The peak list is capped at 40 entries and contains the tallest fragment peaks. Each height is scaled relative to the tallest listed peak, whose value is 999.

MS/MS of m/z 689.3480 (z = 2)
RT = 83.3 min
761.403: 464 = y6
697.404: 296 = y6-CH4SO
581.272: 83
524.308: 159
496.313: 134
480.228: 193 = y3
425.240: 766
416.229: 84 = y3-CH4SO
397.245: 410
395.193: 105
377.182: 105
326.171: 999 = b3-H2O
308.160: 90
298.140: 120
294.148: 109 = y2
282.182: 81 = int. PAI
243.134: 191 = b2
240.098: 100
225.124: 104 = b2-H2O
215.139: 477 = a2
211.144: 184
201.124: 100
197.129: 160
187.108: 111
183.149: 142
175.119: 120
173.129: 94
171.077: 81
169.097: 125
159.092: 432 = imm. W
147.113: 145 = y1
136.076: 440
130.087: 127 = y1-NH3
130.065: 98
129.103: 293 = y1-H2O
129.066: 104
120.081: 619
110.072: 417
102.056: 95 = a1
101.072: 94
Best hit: ELTSWPAIWM(ox)K
Conf.: very high, 99%
PTMs: oxidation on M10 | Molecular formula: C65H96N14O17S | Calculated monoisotopic mass: 1376.6799 Da | Precursor mass error: +1.2 ppm | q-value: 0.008

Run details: The peptides result from digestion with trypsin. What were the spectra measured on? Q Exactive.